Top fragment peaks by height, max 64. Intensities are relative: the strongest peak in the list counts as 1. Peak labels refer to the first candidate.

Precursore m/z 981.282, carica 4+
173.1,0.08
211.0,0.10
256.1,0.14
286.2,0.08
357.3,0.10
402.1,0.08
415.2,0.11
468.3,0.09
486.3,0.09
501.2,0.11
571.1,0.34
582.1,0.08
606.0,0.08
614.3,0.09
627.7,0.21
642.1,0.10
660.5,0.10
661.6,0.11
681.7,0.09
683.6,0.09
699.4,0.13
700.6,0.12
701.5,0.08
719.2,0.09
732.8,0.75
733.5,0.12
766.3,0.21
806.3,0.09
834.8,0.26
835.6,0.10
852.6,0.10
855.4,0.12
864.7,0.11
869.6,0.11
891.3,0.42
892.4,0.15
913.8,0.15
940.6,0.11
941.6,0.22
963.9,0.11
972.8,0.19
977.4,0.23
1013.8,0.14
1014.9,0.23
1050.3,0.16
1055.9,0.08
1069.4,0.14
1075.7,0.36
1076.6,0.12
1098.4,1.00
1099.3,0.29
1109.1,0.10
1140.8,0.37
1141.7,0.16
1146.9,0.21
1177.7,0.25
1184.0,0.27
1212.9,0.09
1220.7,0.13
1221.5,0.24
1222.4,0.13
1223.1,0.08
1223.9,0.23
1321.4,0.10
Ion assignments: 660.5 is y5; 1140.8 is y11; 571.1 is y11++; 891.3 is y17++; 1098.4 is y21++; 732.8 is y21+++; 766.3 is y22+++ +T; 1220.7 is y24++ +SG; 1075.7 is y32+++; 256.1 is b3 +AAL; 357.3 is b4 +T; 486.3 is b5 +E; 699.4 is b7 +NV; 869.6 is b9 +GL; 642.1 is b13++; 864.7 is b18++; 286.2 is y2-NH3; 468.3 is b5-H2O; 1141.7 is y11 13C
Candidate: AALTENVGLGDKLSLSGTPAFVIGDEILPGAVGVEPMRK
P(correct): 99%
PTMs: none
Formula: C174H289N45O55S
Monoisotopic mass: 3921.0921 Da
Share of listed intensity explained: 43%
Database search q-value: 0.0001
Precursor neutral mass: 3921.099 Da

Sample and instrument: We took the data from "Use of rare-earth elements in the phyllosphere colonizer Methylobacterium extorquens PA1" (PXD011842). Derived from Methylorubrum extorquens PA1. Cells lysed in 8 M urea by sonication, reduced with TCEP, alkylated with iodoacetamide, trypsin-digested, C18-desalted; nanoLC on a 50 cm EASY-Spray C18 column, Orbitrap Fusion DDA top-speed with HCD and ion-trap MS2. Recorded for this sample: strain: PA1; material: bacterial cells. Proteolysis was carried out with trypsin. These are HCD spectra acquired on Orbitrap Fusion. MS2 resolution: low (0.5 m/z tolerance).